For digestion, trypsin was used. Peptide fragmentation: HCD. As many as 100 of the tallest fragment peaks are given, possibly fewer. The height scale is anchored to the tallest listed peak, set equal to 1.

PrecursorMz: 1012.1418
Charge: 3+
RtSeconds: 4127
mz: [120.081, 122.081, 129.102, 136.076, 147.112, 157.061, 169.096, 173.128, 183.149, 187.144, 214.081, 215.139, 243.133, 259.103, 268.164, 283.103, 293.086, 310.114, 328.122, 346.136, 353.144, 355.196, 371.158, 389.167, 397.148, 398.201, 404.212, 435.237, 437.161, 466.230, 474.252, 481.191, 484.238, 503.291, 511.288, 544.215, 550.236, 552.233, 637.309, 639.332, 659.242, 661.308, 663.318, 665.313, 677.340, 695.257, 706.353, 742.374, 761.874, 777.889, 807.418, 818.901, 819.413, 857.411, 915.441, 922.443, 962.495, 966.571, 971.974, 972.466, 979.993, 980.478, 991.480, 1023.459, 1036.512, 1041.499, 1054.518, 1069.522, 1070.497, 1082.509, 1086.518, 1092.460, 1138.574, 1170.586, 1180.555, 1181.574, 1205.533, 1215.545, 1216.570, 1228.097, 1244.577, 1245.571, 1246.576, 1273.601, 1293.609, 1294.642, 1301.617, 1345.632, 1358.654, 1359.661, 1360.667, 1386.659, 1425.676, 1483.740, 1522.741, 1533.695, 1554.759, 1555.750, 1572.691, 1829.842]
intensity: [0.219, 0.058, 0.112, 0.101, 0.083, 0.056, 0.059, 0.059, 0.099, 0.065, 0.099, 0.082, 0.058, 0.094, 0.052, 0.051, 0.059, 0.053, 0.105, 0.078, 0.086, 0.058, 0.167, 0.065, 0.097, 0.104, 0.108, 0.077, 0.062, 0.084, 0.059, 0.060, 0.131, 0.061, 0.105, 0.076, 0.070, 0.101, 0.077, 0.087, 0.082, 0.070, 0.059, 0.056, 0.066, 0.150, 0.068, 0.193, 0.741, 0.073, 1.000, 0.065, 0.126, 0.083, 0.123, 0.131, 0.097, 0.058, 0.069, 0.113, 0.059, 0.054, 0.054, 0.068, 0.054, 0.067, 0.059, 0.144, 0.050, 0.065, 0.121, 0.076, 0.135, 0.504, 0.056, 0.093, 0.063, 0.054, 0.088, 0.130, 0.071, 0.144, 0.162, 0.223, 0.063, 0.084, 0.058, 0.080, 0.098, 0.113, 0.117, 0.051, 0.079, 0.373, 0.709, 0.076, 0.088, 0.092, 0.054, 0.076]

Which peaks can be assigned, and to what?
147.112 → y1
435.237 → y3
639.332 → y5
807.418 → y7
404.212 → y7²⁺
922.443 → y8
1069.522 → y9
1216.570 → y10
1273.601 → y11
637.309 → y11²⁺
1483.740 → y13
742.374 → y13²⁺
1554.759 → y14
777.889 → y14²⁺
1829.842 → y17
915.441 → y17²⁺
971.974 → y18²⁺
1086.518 → y20²⁺
1170.586 → y22²⁺
1228.097 → y23²⁺
1301.617 → y24²⁺
259.103 → b4
346.136 → b5
695.257 → b8
1092.460 → b12
1205.533 → b13
129.102 → y1-H2O
1138.574 → y22-CH4SO²⁺
328.122 → b5-H2O
1244.577 → b14-H2O
169.096 → PA internal
268.164 → PLG internal
398.201 → PATQ internal
511.288 → PATQI internal
661.308 → PAGFC[+57.0215]K internal
120.081 → imm. F
1555.750 → y14 iso1

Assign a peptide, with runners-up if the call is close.
GGGSSSFDPATQIGAM[+15.9949]APLGFFDPAGFC[+57.0215]KK
Confidence: 0.99

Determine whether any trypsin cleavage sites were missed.
Yes; the enzyme missed 1, after K29.